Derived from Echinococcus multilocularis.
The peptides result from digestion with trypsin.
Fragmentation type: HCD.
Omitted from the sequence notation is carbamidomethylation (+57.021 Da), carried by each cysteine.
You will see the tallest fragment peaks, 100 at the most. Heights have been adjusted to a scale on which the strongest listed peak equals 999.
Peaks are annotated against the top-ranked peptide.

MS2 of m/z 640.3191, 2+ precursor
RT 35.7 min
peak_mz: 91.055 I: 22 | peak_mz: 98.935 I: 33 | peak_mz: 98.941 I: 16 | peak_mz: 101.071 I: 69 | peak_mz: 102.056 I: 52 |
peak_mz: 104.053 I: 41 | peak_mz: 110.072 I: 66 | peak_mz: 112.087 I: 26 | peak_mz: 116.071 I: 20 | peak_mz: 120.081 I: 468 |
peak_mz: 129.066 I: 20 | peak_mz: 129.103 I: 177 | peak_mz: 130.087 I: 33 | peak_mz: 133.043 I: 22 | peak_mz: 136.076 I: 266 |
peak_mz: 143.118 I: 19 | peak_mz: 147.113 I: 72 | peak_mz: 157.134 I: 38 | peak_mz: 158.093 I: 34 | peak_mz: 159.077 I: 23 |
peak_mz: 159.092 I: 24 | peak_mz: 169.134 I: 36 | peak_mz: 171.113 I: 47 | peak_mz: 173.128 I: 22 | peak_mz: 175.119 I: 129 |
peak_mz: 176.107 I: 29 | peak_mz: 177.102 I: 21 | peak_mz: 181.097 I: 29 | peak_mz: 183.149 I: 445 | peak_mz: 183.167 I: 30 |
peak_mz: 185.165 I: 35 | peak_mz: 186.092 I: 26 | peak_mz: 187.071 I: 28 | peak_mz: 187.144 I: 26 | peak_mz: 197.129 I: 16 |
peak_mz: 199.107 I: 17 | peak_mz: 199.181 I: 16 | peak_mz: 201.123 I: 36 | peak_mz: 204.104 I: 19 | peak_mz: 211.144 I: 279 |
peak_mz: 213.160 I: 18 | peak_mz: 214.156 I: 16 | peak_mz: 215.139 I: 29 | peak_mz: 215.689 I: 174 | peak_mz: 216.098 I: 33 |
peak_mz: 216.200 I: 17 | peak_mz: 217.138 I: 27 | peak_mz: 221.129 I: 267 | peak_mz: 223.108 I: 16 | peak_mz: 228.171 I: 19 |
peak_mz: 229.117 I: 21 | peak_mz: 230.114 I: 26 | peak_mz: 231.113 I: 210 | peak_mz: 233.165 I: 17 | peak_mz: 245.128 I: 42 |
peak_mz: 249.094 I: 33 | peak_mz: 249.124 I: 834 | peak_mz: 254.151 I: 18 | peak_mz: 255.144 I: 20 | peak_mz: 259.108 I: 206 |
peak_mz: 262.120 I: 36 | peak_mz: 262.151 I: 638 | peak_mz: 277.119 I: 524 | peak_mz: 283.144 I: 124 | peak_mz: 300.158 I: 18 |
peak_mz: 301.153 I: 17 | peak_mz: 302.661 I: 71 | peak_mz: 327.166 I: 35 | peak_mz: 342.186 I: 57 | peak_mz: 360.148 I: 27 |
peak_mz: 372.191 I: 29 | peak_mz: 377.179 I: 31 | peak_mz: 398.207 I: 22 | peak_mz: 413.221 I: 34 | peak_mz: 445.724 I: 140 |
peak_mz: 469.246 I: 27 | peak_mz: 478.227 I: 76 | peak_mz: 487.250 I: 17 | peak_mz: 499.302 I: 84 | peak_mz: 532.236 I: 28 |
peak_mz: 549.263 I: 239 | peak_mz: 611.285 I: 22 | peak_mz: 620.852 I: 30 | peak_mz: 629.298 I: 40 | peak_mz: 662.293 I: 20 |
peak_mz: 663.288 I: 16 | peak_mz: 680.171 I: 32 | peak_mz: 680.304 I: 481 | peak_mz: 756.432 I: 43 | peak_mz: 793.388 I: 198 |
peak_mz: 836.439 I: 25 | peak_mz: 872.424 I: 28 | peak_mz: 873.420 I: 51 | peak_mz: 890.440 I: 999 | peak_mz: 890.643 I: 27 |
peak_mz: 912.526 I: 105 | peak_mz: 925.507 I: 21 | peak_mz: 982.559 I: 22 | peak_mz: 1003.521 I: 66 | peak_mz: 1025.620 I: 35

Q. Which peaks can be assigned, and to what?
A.
mz,ion
175.119,y_1+ +R
262.151,y_2+ +S
377.179,y_3+ +D
478.227,y_4+ +T
549.263,y_5+ +A
680.304,y_6+ +M
793.388,y_7+ +L
890.440,y_8+ +P
445.724,y_8++
1003.521,y_9+ +L
277.119,b_2+ +EF
487.250,b_4+ +LP
158.093,y_1-NH3+
360.148,y_3-NH3+
532.236,y_5-NH3+
662.293,y_6-H2O+
872.424,y_8-H2O+
873.420,y_8-NH3+
259.108,b_2-H2O+
372.191,b_3-H2O+
469.246,b_4-H2O+
102.056,a_1+
249.124,a_2+
183.149,LP-CO internal
211.144,LP internal
342.186,PLM internal
413.221,PLMA internal
629.298,PLMATD internal
104.053,immonium M
112.087,immonium R-NH3
120.081,immonium F

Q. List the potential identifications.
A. EFLPLMATDSR [secure, 99%]

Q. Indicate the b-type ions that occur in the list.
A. b2 and b4.

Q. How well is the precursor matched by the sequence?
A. -3.3 ppm, based on a calculated m/z of 640.3212.

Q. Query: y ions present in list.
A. y1, y2, y3, y4, y5, y6, y7, y8 and y9.